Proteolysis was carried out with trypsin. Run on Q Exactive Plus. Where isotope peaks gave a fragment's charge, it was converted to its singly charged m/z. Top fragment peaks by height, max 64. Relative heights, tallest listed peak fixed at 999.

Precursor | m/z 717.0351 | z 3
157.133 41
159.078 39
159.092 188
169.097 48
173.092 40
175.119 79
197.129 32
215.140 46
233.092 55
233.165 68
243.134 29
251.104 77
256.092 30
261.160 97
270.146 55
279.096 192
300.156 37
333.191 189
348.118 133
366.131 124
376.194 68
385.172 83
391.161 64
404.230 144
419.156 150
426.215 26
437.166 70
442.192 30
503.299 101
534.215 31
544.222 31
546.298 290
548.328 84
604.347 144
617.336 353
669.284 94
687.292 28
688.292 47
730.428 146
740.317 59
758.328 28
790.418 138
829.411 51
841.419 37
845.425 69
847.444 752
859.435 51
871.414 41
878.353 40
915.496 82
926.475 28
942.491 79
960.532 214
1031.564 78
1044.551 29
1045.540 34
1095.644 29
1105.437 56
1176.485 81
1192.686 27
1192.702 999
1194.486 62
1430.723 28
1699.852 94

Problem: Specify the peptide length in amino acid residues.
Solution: It has 20 residues.

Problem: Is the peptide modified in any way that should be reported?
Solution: No modification to report.

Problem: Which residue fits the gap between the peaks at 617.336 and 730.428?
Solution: The separation is 113.092, consistent with leucine or isoleucine (L/I) at residue mass 113.084.

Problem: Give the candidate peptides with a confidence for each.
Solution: LFLGPGDEIYEGQLAGINSR, firm, 99%

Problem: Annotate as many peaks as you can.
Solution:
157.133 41 ?
159.078 39 ?
159.092 188 ?
169.097 48 ?
173.092 40 ?
175.119 79 y1
197.129 32 ?
215.140 46 ?
233.092 55 ?
233.165 68 a2
243.134 29 ?
251.104 77 ?
256.092 30 ?
261.160 97 b2
270.146 55 ?
279.096 192 ?
300.156 37 ?
333.191 189 ?
348.118 133 ?
366.131 124 ?
376.194 68 y3
385.172 83 ?
391.161 64 ?
404.230 144 ?
419.156 150 ?
426.215 26 ?
437.166 70 ?
442.192 30 ?
503.299 101 ?
534.215 31 ?
544.222 31 ?
546.298 290 y5
548.328 84 ?
604.347 144 ?
617.336 353 y6
669.284 94 ?
687.292 28 ?
688.292 47 ?
730.428 146 y7
740.317 59 ?
758.328 28 ?
790.418 138 ?
829.411 51 b8
841.419 37 ?
845.425 69 ?
847.444 752 ?
859.435 51 ?
871.414 41 ?
878.353 40 ?
915.496 82 y9
926.475 28 ?
942.491 79 b9
960.532 214 ?
1031.564 78 ?
1044.551 29 y10
1045.540 34 ?
1095.644 29 ?
1105.437 56 ?
1176.485 81 ?
1192.686 27 ?
1192.702 999 ?
1194.486 62 ?
1430.723 28 ?
1699.852 94 ?